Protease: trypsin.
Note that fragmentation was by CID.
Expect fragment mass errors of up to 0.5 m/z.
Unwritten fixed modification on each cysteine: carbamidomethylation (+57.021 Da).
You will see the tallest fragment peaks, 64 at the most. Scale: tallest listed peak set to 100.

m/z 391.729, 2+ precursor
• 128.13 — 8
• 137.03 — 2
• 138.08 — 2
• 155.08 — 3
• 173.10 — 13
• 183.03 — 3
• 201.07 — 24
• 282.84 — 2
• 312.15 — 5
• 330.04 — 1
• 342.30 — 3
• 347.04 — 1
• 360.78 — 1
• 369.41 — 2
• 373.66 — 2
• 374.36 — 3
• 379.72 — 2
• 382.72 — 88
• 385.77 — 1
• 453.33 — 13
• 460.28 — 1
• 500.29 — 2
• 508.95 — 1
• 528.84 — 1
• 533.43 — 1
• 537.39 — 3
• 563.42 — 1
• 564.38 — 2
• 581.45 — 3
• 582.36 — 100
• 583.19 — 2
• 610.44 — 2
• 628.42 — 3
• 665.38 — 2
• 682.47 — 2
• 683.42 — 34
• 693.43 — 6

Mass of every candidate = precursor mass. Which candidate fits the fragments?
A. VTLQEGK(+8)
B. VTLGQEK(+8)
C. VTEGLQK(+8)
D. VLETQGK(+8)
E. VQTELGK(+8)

Best fit: C
For the b and y ions, the match counts are 6 for A, 6 for B, 10 for C, 4 for D and 4 for E.

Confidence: 99%
Ions assigned: y(1) (155.08), a(2) (173.10), b(2)-18 (183.03), b(2) (201.07), b(3)-18 (312.15), y(6)^2 (342.30), prec-18^2 (382.72), y(4) (453.33), y(5)-18 (564.38), y(5) (582.36), y(5) isotope (583.19), b(6) (628.42), y(6) (683.42)